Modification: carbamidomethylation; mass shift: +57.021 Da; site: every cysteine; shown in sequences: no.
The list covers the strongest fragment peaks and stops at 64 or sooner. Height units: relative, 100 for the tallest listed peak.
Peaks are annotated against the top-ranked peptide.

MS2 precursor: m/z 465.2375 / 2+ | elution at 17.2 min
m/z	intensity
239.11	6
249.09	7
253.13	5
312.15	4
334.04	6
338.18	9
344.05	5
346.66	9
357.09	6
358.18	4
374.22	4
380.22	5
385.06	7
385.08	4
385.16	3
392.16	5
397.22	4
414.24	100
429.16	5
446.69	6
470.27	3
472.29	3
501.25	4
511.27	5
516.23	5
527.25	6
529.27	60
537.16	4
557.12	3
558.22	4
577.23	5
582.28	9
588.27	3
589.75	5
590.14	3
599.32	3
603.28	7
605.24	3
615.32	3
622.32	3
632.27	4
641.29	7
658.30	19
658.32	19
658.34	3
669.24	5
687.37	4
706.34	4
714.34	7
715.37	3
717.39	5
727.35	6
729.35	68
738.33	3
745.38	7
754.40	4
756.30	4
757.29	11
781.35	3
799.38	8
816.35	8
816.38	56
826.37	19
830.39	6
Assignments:
y4 414.24
y5 +D 529.27
y6 +E 658.32
y7 +A 729.35
y8 +S 816.38
b5 516.23
y4-NH3 397.22
y5-H2O 511.27
y6-NH3 641.29
Sequence: LSAEDPAAR (0.99)
Chemical formula: C38H64N12O15; Monoisotopic mass: 928.4614 Da; Bonds covered: 5 of 8; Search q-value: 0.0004; From protein: Dipeptide epimerase (CCNA_03211, A0A0H3CB18); Protein positions: 147-155; Measured neutral mass: 928.460 Da

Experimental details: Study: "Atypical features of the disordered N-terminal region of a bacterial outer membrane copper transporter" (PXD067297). The sample material stems from Caulobacter vibrioides NA1000. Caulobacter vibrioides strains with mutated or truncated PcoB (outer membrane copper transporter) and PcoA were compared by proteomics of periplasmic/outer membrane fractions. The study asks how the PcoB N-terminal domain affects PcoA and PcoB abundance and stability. The sample: strain: NA1000; medium: PYE. The protein sample was treated with trypsin for digestion. Instrument: timsTOF Pro.